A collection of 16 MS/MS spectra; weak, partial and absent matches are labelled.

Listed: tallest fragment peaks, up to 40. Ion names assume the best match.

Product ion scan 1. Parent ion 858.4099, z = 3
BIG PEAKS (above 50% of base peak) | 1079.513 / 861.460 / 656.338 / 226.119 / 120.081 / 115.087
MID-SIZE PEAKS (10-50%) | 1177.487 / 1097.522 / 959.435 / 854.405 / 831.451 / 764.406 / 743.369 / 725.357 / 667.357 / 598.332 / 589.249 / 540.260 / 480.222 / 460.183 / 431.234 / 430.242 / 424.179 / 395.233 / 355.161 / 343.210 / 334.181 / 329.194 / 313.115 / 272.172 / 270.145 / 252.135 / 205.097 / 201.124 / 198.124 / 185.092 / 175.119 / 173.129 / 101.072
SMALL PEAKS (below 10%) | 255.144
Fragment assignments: {"101.072": "Q immonium", "175.119": "y1", "252.135": "b3-H2O", "255.144": "y2-NH3", "270.145": "b3", "272.172": "y2", "343.210": "y3", "355.161": "int. PQE", "430.242": "y4", "540.260": "y10-H3PO4 2+", "589.249": "y10 2+", "656.338": "y6", "725.357": "y7-H3PO4", "854.405": "y8-H3PO4", "1079.513": "y10-H3PO4", "1177.487": "y10"}
Hits:
1. APTITIDTTAVSPQPQES[+79.9663]PESAPR (confidence 90%)
Chemical formula: C106H174N29O43P | Intensity explained: 32% | From protein: Calcium-transporting ATPase (nca-2, Q1K6I5) | Organism: Neurospora crassa | Observed mass: 2572.208 Da

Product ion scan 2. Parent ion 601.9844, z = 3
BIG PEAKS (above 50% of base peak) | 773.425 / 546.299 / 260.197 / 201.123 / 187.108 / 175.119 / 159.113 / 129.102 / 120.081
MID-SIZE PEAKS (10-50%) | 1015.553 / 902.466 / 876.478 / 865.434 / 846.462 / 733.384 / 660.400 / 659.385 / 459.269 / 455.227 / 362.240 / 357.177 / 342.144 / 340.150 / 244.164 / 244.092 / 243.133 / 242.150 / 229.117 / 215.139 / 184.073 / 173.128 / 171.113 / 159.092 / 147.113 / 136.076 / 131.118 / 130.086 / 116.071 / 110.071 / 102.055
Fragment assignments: {"102.055": "E immonium", "129.102": "y1-H2O", "130.086": "y1-NH3", "147.113": "y1", "242.150": "b2", "340.150": "b3-NH3", "357.177": "b3", "362.240": "y3", "660.400": "y6", "876.478": "y8", "902.466": "p 2+"}
Hits:
1. LQDIEESITDNAISKK (confidence 90%)
Chemical formula: C76H130N20O30 | Intensity explained: 26% | From protein: Glutamate synthase [NADH] (en(am)-2, V5IN94) | Organism: Neurospora crassa | Observed mass: 1802.931 Da

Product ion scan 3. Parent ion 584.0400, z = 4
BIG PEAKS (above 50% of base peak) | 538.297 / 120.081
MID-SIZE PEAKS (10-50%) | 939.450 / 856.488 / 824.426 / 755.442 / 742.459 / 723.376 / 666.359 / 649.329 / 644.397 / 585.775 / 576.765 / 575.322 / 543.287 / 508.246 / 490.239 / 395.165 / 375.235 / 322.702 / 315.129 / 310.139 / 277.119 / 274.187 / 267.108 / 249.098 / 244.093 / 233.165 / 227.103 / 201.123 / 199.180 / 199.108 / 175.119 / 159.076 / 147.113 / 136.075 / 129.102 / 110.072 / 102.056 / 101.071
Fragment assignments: {"101.071": "Q immonium", "102.056": "a1", "110.072": "H immonium", "120.081": "F immonium", "136.075": "Y immonium", "159.076": "int. TG", "175.119": "y1", "199.108": "int. PE-CO", "201.123": "int. TV", "227.103": "int. PE", "249.098": "b2-H2O", "267.108": "b2", "274.187": "y2", "277.119": "int. FE", "375.235": "y3", "538.297": "y4", "576.765": "b10-H2O 2+", "585.775": "b10 2+", "649.329": "y5-NH3", "666.359": "y5", "723.376": "y6", "824.426": "y7"}
Hits:
1. EHGDKVDIFEIPETGQYTVR (confidence 90%)
Chemical formula: C103H157N27O35 | Intensity explained: 67% | From protein: Fatty acid synthase subunit alpha (cel-1, V5IMT9) | Organism: Neurospora crassa | Observed mass: 2332.131 Da

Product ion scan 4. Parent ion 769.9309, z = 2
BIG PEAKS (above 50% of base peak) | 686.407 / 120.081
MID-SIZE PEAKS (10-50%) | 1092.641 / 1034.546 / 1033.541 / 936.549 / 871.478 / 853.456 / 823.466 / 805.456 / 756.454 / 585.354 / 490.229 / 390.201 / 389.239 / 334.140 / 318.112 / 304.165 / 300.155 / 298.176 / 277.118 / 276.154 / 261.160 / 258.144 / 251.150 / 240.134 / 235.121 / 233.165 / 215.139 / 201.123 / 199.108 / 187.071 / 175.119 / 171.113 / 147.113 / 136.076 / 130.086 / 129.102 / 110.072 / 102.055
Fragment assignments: {"102.055": "E immonium", "110.072": "H immonium", "120.081": "F immonium", "129.102": "y1-H2O", "130.086": "y1-NH3", "147.113": "y1", "171.113": "b2", "187.071": "int. GE", "199.108": "int. PT", "201.123": "int. TV", "235.121": "int. HP", "251.150": "int. LH", "258.144": "y2-H2O", "276.154": "y2", "277.118": "int. EF", "298.176": "int. PTV", "300.155": "b3", "304.165": "int. FGV", "334.140": "int. GEF", "389.239": "y3", "686.407": "y6", "805.456": "y7-H2O", "823.466": "y7", "853.456": "b8", "936.549": "y8", "1033.541": "b10-H2O", "1092.641": "y10"}
Hits:
1. IGEFGVLHPTVLEK (confidence 99%)
Chemical formula: C72H115N17O20 | Intensity explained: 73% | From protein: phenylalanine--tRNA ligase (NCU08888, Q1K6A2) | Organism: Neurospora crassa | Observed mass: 1537.847 Da

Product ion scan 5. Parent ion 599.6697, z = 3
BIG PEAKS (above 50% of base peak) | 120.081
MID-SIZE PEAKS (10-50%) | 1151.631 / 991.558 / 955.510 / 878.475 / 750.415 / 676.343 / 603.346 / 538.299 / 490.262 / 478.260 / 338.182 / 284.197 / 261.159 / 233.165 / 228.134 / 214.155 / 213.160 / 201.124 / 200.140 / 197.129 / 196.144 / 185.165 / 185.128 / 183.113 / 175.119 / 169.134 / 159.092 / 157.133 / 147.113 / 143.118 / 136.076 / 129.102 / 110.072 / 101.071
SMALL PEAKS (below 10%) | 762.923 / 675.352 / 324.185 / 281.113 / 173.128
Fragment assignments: {"101.071": "a1", "110.072": "H immonium", "120.081": "F immonium", "173.128": "int. VT-CO", "175.119": "y1", "183.113": "int. VT-H2O", "185.165": "int. IV-CO", "201.124": "int. VT", "213.160": "int. IV", "214.155": "a2", "233.165": "int. FL-CO", "261.159": "int. FL", "338.182": "b6-H2O 2+", "490.262": "y4", "538.299": "b5-H2O", "603.346": "y5", "675.352": "b6-H2O", "676.343": "b6-NH3", "750.415": "y6", "878.475": "y7", "991.558": "y8"}
Hits:
1. QIVTNHLLQFLSLDR (confidence 90%)
Chemical formula: C81H133N23O23 | Intensity explained: 55% | From protein: Golgi matrix protein (NCU10036, Q7S099) | Organism: Neurospora crassa | Observed mass: 1795.987 Da

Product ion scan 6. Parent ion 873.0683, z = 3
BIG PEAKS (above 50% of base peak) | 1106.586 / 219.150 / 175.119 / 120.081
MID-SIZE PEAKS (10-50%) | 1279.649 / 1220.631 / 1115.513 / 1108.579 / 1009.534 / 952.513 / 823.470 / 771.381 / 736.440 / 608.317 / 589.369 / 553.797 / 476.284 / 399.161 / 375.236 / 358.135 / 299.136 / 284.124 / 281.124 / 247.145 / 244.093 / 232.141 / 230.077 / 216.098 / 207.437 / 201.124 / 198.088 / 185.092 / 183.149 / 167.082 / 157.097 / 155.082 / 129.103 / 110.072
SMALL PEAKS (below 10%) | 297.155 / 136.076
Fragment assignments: {"120.081": "F immonium", "129.103": "int. VG-CO", "155.082": "int. PG", "157.097": "int. VG", "167.082": "int. PS-H2O", "175.119": "y1", "185.092": "int. PS", "201.124": "int. SI", "216.098": "int. DQ-CO", "219.150": "a2", "230.077": "int. GGD", "244.093": "int. DQ", "247.145": "b2", "281.124": "int. NPS-H2O", "284.124": "int. PGE", "299.136": "int. NPS", "358.135": "int. GGDQ", "375.236": "y3", "476.284": "y4", "553.797": "y10 2+", "589.369": "y5", "736.440": "y6", "823.470": "y7", "952.513": "y8", "1009.534": "y9", "1106.586": "y10", "1115.513": "b12-H3PO4", "1220.631": "y11"}
Hits:
1. FVGGDQLGS[+79.9663]TGNPSNPGESFLTSIR (confidence 55%)
2. FVGGDQLGST[+79.9663]GNPSNPGESFLTSIR (confidence 25%)
3. FVGGDQLGSTGNPS[+79.9663]NPGESFLTSIR (confidence 20%)
The fragments leave the site open.
From protein: TORC1 subunit TCO89 (NCU04795, Q7S6P0) | Organism: Neurospora crassa | Observed mass: 2616.183 Da

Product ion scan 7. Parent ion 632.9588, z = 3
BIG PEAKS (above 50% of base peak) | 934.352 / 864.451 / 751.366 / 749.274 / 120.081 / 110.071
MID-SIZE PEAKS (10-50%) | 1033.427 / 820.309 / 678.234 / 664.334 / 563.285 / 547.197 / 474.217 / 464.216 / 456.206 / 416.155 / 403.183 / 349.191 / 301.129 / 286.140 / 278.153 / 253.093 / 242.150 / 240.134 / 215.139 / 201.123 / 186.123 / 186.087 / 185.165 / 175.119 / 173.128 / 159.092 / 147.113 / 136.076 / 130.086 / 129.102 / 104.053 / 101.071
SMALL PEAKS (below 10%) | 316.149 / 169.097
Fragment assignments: {"104.053": "M immonium", "110.071": "H immonium", "129.102": "y1-H2O", "130.086": "y1-NH3", "136.076": "Y immonium", "147.113": "y1", "173.128": "int. LS-CO", "186.087": "int. AN", "201.123": "int. LS", "253.093": "int. HD", "278.153": "y2", "286.140": "int. VDA", "301.129": "b2", "316.149": "int. TVD", "349.191": "y3", "403.183": "int. STVD", "416.155": "b3", "464.216": "y4", "547.197": "b4", "563.285": "y5", "664.334": "y6", "678.234": "b5", "749.274": "b6", "751.366": "y7", "820.309": "b7", "864.451": "y8", "934.352": "b8", "1033.427": "b9"}
Hits:
1. YHDMMAANVLSTVDAMK (confidence 99%)
Chemical formula: C80H129N21O26S3 | Intensity explained: 78% | From protein: Alpha-aminoadipate reductase (lys-3, Q1K933) | Organism: Neurospora crassa | Observed mass: 1895.855 Da

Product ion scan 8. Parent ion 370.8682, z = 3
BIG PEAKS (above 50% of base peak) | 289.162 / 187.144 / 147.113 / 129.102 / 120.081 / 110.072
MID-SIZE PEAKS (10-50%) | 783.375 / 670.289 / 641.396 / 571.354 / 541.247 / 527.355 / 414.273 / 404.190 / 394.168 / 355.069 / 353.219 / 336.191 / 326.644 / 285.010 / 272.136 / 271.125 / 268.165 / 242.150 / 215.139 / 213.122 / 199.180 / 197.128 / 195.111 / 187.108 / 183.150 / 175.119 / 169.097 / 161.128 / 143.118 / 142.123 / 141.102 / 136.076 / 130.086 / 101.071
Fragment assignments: {"110.072": "H immonium", "175.119": "y1", "187.144": "a2", "197.128": "b2-H2O", "215.139": "b2", "271.125": "y4 2+", "272.136": "y2-NH3", "289.162": "y2", "326.644": "y5-H2O 2+", "404.190": "y3", "541.247": "y4", "670.289": "y5", "783.375": "y6"}
Hits:
1. LTLLEHDNR (confidence 99%)
Chemical formula: C47H79N15O16 | Intensity explained: 42% | From protein: Protein-lysine N-methyltransferase EFM5 (EFM5, Q7S4V4) | Organism: Neurospora crassa | Observed mass: 1109.583 Da

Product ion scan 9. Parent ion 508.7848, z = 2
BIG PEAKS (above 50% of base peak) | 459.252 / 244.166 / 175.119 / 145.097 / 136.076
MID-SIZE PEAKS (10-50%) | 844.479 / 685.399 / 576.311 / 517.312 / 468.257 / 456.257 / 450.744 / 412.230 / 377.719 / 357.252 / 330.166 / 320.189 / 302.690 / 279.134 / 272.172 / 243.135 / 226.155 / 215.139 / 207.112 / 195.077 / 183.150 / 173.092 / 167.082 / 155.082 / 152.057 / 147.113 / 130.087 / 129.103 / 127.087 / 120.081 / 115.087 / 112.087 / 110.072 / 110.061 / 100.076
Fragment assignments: {"129.103": "y1-H2O", "130.087": "y1-NH3", "145.097": "a2", "147.113": "y1", "155.082": "b2-H2O", "173.092": "b2", "226.155": "y2-H2O", "244.166": "y2", "330.166": "int. TEV", "357.252": "y3", "844.479": "y8"}
Hits:
1. ATGTTEVLPK (confidence 90%)
Chemical formula: C44H77N11O16 | Intensity explained: 33% | From protein: 60S ribosomal protein L4-A (NCU03757, Q1K7B7) | Organism: Neurospora crassa | Observed mass: 1015.555 Da

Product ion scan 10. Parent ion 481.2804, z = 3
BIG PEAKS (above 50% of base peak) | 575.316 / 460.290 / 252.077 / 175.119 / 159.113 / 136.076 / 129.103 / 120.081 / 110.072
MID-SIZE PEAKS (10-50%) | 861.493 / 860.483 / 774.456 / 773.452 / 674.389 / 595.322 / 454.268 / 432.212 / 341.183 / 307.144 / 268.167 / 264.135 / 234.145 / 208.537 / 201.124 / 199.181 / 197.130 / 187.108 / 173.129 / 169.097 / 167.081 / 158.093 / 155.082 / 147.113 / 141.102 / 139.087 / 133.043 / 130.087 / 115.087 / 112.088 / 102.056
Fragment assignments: {"129.103": "y1-H2O", "130.087": "y1-NH3", "147.113": "y1", "234.145": "y2", "454.268": "b5"}
Hits:
1. LPATAPVSSASILSK (confidence 60%)
2. none of these (confidence 40%)
Observed mass: 1440.819 Da

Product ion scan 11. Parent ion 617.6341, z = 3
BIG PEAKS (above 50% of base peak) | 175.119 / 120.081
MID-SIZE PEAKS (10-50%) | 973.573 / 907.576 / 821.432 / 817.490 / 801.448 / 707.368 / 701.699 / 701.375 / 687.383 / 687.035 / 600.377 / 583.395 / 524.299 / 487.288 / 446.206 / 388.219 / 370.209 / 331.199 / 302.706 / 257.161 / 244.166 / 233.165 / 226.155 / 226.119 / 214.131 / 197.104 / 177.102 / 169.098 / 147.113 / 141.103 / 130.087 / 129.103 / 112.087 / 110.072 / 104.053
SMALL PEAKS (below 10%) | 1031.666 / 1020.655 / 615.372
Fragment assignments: {"104.053": "M immonium", "120.081": "F immonium", "129.103": "b2 2+", "130.087": "y1-NH3", "147.113": "y1", "226.155": "y2-H2O", "244.166": "y2", "331.199": "y3", "370.209": "y4-H2O", "388.219": "y4", "446.206": "int. MNSL", "487.288": "y5", "600.377": "y6", "801.448": "y8", "821.432": "b8-H3PO4"}
Hits:
1. KKSGFS[+79.9663]GFMNSLVGSPK (confidence 50%)
2. KKS[+79.9663]GFSGFMNSLVGSPK (confidence 45%)
The fragments leave the site open.
From protein: Serine/threonine-protein kinase ste20 (stk-4, Q7RZD3) | Organism: Neurospora crassa | Observed mass: 1849.880 Da

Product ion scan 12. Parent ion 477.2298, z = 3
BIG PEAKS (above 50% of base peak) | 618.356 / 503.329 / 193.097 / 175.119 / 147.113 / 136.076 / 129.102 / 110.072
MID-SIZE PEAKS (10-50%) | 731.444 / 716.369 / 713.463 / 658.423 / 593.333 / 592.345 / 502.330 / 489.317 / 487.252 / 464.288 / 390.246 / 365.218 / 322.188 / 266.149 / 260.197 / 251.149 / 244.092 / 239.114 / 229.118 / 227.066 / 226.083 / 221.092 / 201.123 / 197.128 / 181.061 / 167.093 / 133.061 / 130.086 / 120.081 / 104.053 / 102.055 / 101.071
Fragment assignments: {"101.071": "a1", "102.055": "E immonium", "104.053": "M immonium", "110.072": "H immonium", "129.102": "y1-H2O", "130.086": "y1-NH3", "147.113": "y1", "226.083": "b2-NH3", "260.197": "y2", "502.330": "y4"}
Hits:
1. QNMGGDSTHLELK (confidence 90%)
Chemical formula: C58H96N18O22S | Intensity explained: 29% | From protein: NADH-ubiquinone oxidoreductase chain 3 (ndh-3, Q35141) | Organism: Neurospora crassa | Observed mass: 1428.668 Da

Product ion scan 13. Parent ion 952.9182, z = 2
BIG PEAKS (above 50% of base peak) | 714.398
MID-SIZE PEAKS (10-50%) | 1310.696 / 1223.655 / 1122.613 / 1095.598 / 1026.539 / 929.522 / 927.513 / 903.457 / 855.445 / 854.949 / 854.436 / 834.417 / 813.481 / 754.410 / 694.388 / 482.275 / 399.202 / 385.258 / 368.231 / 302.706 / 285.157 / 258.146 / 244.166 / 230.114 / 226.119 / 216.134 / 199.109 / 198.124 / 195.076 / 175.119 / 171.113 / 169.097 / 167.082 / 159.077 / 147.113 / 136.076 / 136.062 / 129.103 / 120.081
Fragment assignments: {"175.119": "y1", "368.231": "y3-NH3", "385.258": "y3", "399.202": "b4-H3PO4", "714.398": "y6", "813.481": "y7", "927.513": "y8", "1223.655": "y11-H3PO4", "1310.696": "y12-H3PO4"}
Hits:
1. S[+79.9663]NSKSNS[+79.9663]INVPMTPIR (confidence 65%)
2. SNS[+79.9663]KSNS[+79.9663]INVPMTPIR (confidence 15%)
3. S[+79.9663]NSKS[+79.9663]NSINVPMTPIR (confidence 5%)
The fragments leave the site open.
From protein: Calcium-transporting ATPase (nca-2, Q1K6I5) | Organism: Neurospora crassa | Observed mass: 1903.822 Da

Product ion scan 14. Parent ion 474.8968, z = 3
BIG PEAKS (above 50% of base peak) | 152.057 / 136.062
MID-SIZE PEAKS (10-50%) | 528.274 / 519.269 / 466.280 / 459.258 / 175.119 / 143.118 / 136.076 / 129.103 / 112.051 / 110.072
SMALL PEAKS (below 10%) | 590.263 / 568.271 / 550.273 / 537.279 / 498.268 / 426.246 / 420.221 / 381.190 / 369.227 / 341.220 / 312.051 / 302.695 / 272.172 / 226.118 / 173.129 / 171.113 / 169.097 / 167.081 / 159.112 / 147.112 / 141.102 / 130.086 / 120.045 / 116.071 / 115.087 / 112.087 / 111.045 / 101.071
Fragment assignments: {"101.071": "Q immonium", "112.087": "R-NH3 immonium", "129.103": "y1-H2O", "130.086": "y1-NH3", "147.112": "y1", "459.258": "y4", "590.263": "y11 2+"}
Hits:
1. SRAPSS[+79.9663]VAQPQSK (confidence 40%)
2. SRAPS[+79.9663]SVAQPQSK (confidence 25%)
3. S[+79.9663]RAPSSVAQPQSK (confidence 20%)
The fragments leave the site open.
From protein: Beige protein homolog 1 (NCU00671, Q7SHY2) | Organism: Neurospora crassa | Observed mass: 1421.669 Da

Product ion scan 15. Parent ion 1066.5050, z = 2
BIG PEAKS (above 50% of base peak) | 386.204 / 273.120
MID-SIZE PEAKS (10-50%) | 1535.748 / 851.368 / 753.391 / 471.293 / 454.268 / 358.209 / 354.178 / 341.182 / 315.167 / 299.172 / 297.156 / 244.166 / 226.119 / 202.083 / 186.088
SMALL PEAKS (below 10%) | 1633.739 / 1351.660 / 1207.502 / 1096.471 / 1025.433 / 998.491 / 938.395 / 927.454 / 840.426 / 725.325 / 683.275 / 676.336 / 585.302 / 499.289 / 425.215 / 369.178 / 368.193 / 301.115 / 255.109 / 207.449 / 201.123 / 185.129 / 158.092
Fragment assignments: {"158.092": "int. NA-CO", "185.129": "int. AI", "186.088": "int. NA", "201.123": "b2", "202.083": "int. SN", "226.119": "int. PQ", "244.166": "y2", "255.109": "int. SNA-H2O", "273.120": "int. SNA", "297.156": "b3-H2O", "299.172": "int. NAI", "315.167": "b3", "354.178": "int. PQQ", "358.209": "a4", "368.193": "b4-H2O", "369.178": "b4-NH3", "386.204": "b4", "425.215": "int. PQQA", "471.293": "a5", "499.289": "b5", "585.302": "y6-H3PO4", "676.336": "y14-H3PO4 2+", "683.275": "y6", "725.325": "y14 2+", "753.391": "y8-H3PO4", "840.426": "y9-H3PO4", "851.368": "y8", "927.454": "y10-H3PO4", "938.395": "y9", "998.491": "y11-H3PO4", "1025.433": "y10", "1096.471": "y11", "1207.502": "y12-NH3", "1351.660": "y14-H3PO4", "1535.748": "y16-H3PO4", "1633.739": "y16"}
Hits:
1. ISNAIPSPQQASSPAGSQS[+79.9663]PK (confidence 90%)
2. ISNAIPSPQQASSPAGS[+79.9663]QSPK (confidence 10%)
The fragments leave the site open.
Chemical formula: C86H143N26O35P | Intensity explained: 93% | From protein: phosphoserine phosphatase (NCU02004, Q7SFM8) | Organism: Neurospora crassa | Observed mass: 2130.995 Da

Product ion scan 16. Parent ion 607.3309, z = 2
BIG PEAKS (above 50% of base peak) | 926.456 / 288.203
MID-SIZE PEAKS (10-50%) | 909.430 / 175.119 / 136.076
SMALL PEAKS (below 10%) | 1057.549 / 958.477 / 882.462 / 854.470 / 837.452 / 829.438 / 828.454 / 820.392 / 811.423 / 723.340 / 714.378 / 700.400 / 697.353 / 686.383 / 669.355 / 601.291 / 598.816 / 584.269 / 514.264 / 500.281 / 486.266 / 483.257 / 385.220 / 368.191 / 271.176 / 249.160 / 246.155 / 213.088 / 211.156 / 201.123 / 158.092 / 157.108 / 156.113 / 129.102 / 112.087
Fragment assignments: {"112.087": "R-NH3 immonium", "157.108": "y1-H2O", "158.092": "y1-NH3", "175.119": "y1", "201.123": "int. SL", "213.088": "int. PD", "271.176": "y2-NH3", "288.203": "y2", "368.191": "b3-NH3", "385.220": "b3", "483.257": "y4-NH3", "486.266": "a4", "500.281": "y4", "514.264": "b4", "584.269": "b5-NH3", "598.816": "p-NH3 2+", "601.291": "b5", "686.383": "a6", "697.353": "b6-NH3", "700.400": "y6", "714.378": "b6", "811.423": "b7", "829.438": "y7", "909.430": "b8-NH3", "926.456": "b8", "958.477": "y8", "1057.549": "y9"}
Hits:
1. RVEESLPDLR (confidence 99%)
Chemical formula: C51H88N16O18 | Intensity explained: 79% | From protein: fumarate hydratase (tca-14, Q7S3Z6) | Organism: Neurospora crassa | Observed mass: 1212.647 Da

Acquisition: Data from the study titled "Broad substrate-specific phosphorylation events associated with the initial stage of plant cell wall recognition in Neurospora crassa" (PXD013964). Species: Neurospora crassa. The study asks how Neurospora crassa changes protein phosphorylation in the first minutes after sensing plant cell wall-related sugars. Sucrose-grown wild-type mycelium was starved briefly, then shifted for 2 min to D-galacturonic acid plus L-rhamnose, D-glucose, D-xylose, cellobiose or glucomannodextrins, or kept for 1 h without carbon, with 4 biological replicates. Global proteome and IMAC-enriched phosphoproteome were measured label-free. Proteins were subjected to digestion with trypsin. These spectra were measured on Q Exactive.